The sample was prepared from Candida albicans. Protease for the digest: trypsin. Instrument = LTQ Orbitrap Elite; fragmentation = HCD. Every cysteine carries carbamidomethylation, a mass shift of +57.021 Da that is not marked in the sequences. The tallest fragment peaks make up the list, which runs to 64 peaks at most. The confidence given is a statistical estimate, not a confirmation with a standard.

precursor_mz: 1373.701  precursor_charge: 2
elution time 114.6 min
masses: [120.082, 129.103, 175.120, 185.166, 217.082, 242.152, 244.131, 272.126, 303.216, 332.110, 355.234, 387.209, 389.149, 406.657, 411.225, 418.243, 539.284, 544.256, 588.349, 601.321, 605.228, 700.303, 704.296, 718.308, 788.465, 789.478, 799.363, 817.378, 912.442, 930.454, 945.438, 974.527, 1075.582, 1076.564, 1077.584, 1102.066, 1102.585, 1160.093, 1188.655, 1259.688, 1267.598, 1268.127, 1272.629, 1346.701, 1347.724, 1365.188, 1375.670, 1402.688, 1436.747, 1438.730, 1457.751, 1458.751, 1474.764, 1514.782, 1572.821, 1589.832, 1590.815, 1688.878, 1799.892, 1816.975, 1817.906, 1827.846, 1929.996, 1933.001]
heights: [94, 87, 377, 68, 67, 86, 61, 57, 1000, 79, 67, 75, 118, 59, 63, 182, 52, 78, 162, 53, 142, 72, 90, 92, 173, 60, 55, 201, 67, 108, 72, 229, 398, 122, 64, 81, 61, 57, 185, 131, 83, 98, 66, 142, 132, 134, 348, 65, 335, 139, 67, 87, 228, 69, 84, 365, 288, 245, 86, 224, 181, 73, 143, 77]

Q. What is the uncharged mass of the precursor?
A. Multiplying (m/z − 1.00728) by 2 gives a neutral mass of 2745.387 Da.

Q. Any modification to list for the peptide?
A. None to report.

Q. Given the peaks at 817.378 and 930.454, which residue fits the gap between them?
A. Difference 113.076, in line with leucine or isoleucine (L/I) (residue mass 113.084).

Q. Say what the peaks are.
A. 175.120 -> y1 +R | 303.216 -> y2 +K | 418.243 -> y3 +D | 588.349 -> y5 +AV | 788.465 -> y7 +SL | 974.527 -> y9 +GE | 1075.582 -> y10 +T | 1188.655 -> y11 +I | 1259.688 -> y12 +A | 1346.701 -> y13 +S | 1474.764 -> y14 +Q | 1589.832 -> y15 +D | 1688.878 -> y16 +V | 1816.975 -> y17 +Q | 1929.996 -> y18 +L | 1102.066 -> y20^2 +CL | 544.256 -> b5 | 704.296 -> b6 +C | 817.378 -> b7 +L | 930.454 -> b8 +L | 1272.629 -> b11 +QVD | 1457.751 -> y14-NH3 | 1799.892 -> y17-NH3 | 411.225 -> b4-H2O | 799.363 -> b7-H2O | 912.442 -> b8-H2O | 185.166 -> a2 | 1365.188 -> parent-NH3^2 | 217.082 -> int SE | 242.152 -> int LQ | 244.131 -> int DK | 332.110 -> int SED | 355.234 -> int LLQ | 387.209 -> int CLL | 389.149 -> int DCL | 1458.751 -> y14-NH3 13C

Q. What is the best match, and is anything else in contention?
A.
1. IVSEDCLLQVDQSAITGESLAVDKR, 0.99

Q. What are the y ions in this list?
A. y1, y2, y3, y5, y7, y9, y10, y11, y12, y13, y14, y15, y16, y17, y18 and y20.

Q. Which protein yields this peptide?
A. Plasma membrane ATPase 1 (PMA1, P28877), residues 193 to 217; it is shared, with other genes numbering 1.

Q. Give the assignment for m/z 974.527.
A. That peak, m/z 974.527, is y9: the last 9 residues (GESLAVDKR), charge 1+.

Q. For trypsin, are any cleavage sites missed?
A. 1 in total, after K24.